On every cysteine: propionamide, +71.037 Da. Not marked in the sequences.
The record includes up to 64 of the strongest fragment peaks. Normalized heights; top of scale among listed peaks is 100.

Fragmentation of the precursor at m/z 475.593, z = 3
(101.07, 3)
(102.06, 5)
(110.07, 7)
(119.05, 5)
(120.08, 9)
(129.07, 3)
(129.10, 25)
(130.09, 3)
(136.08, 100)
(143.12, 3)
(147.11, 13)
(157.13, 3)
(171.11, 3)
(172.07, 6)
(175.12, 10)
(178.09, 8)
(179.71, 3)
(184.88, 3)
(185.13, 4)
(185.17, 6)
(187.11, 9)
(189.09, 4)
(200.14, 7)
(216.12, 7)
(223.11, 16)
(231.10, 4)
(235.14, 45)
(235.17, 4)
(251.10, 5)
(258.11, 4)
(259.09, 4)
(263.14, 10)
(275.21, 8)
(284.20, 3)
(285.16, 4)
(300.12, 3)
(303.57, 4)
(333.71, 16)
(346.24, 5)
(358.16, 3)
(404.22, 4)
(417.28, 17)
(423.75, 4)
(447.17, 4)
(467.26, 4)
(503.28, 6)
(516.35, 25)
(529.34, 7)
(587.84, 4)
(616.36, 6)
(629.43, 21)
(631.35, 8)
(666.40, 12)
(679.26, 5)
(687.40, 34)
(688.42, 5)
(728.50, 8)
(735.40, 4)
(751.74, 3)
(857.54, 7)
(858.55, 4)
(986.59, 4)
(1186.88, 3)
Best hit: YSSTEEVLVAAKK (almost certain, 99%)
Molecular formula: C63H105N15O22
Calculated monoisotopic mass: 1423.7559 Da
Matched intensity: 53%
Bond coverage: 11 of 12
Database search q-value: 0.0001
Source protein: Integrin alpha-1 (ITGA1, F1MMN6)
Protein positions: 227-239
Neutral mass: 1423.757 Da
Peak identities:
136.08,imm. Y
129.10,y1-H2O
516.35,y5
629.43,y6
417.28,y4
223.11,a2
147.11,y1
275.21,y2
631.35,y12^2
728.50,y7
200.14,int(AK)
857.54,y8
251.10,b2
102.06,imm. E
679.26,b6-H2O
346.24,y3
587.84,y11^2
259.09,int(EE)
986.59,y9
447.17,int(STEE)
189.09,int(ST)
231.10,int(TE)
171.11,int(VA)
284.20,int(LVA)
130.09,y1-NH3
358.16,int(EEV)
143.12,int(VA-CO)

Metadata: Species of origin: Bos taurus. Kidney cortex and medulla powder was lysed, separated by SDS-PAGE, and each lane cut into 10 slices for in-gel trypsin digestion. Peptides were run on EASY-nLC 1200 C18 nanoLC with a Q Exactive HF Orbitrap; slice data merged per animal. Experimental condition: strain: German Holstein; material: kidney cortex and medulla; medium: total mixed ration, 15% crude protein. The digestion used trypsin. Mass spectrometer used: Q Exactive HF.